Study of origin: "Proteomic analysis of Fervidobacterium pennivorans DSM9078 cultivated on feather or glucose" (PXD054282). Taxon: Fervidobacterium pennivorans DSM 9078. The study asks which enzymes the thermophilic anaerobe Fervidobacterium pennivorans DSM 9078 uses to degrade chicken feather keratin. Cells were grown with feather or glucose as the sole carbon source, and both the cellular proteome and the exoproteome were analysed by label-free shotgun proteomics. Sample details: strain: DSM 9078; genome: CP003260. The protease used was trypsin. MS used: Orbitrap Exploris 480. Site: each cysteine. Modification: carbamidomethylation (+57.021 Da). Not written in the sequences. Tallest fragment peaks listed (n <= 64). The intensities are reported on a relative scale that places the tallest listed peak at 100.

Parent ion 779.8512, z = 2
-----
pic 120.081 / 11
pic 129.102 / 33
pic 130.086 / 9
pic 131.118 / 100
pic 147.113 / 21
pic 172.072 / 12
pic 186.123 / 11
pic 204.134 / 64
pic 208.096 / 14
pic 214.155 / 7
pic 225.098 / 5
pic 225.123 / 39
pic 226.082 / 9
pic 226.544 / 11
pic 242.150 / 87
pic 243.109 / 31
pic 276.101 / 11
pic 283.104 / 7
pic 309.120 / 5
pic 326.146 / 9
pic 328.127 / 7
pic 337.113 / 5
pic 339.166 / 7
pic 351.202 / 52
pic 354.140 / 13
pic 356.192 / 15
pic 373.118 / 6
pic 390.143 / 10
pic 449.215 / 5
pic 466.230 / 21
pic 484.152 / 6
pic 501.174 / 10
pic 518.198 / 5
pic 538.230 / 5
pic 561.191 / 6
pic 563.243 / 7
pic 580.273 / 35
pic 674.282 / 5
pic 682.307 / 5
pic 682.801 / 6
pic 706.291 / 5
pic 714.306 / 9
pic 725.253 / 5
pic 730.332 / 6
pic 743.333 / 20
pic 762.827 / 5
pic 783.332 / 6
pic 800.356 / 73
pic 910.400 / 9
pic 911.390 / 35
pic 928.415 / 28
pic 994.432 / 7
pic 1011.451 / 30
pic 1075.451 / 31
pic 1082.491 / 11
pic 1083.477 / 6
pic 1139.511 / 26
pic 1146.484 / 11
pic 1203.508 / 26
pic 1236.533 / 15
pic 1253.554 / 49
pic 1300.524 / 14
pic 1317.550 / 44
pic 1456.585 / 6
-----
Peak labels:
ion	m/z
immonium F	120.081
y1-H2O	129.102
y1-NH3	130.086
y1	147.113
int(NG)	172.072
y2-H2O	186.123
y2	204.134
a2	214.155
b2-NH3	225.123
b2	242.150
int(QN)	243.109
int(M(+15.99)Q)	276.101
b3-NH3	339.166
y3	351.202
b3	356.192
int(NGAM(+15.99))	390.143
y4	466.230
y9^2	538.230
y5-NH3	563.243
y5	580.273
y13-H2O^2	714.306
y6	743.333
y7-NH3	783.332
y7	800.356
y8-H2O	910.400
y8-NH3	911.390
y8	928.415
y9-CH4SO	1011.451
y9	1075.451
y10-CH4SO	1082.491
y11-CH4SO	1139.511
y10	1146.484
y11	1203.508
y12-CH4SO	1253.554
y12-NH3	1300.524
y12	1317.550
First choice: LQNGAM(+15.99)QGYNDFGK
Assignment confidence: confident, 99%
Close rivals: nothing close
Calculated monoisotopic mass: 1557.6882 Da | From protein: Phospholipid-binding protein, PBP family (Ferpe_0486, H9UAT1) | Protein positions: 81-94 | Protein's organism: Fervidobacterium pennivorans